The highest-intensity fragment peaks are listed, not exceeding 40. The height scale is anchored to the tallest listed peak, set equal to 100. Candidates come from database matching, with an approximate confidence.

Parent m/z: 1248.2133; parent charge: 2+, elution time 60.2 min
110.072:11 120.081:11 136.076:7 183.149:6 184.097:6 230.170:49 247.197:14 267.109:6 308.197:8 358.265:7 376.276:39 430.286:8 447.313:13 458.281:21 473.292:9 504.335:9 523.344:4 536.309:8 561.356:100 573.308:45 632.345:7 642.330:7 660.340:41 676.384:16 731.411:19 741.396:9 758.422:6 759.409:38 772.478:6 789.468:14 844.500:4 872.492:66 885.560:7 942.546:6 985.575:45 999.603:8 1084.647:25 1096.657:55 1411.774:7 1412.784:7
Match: (tmt)-K(succ)DSVLLVWEPPIIDGGAK(tmt) 0.90
Calculated monoisotopic mass: 2494.4089 Da; Precursor mass error: +1.3 ppm; Share of listed intensity explained: 87%; Bond coverage: 15 of 17; Protein match: Titin (Ttn, A2ASS6); Order not shown by the fragments: W8-E9, P11-I12
Peaks accounted for:
376.276,y1
447.313,y2
504.335,y3
561.356,y4
676.384,y5
789.468,y6
999.603,y8
1096.657,y9
1411.774,y11
458.281,b1
573.308,b2
660.340,b3
759.409,b4
872.492,b5
985.575,b6
1084.647,b7
358.265,y1-H2O
642.330,b3-H2O
741.396,b4-H2O
430.286,a1
632.345,a3
731.411,a4
844.500,a5
308.197,int. PPI
536.309,int. PPIID
230.170,tag ion
1412.784,y11 M+1

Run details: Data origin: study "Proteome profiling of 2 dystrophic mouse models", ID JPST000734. The sample was sourced from Mus musculus. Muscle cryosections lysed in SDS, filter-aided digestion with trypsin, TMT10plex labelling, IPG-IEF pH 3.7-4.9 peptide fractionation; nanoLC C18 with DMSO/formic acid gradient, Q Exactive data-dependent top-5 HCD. Recorded for this sample: strain: C57BL/6 background; material: tibialis anterior muscle; health: mixed: healthy and Duchenne muscular dystrophy models; multiplexed genotypes: wild type, mdx, mdx52 (3 mice each); fraction: IEF fraction 10. Proteins were proteolysed with trypsin. Acquisition: HCD on Q Exactive.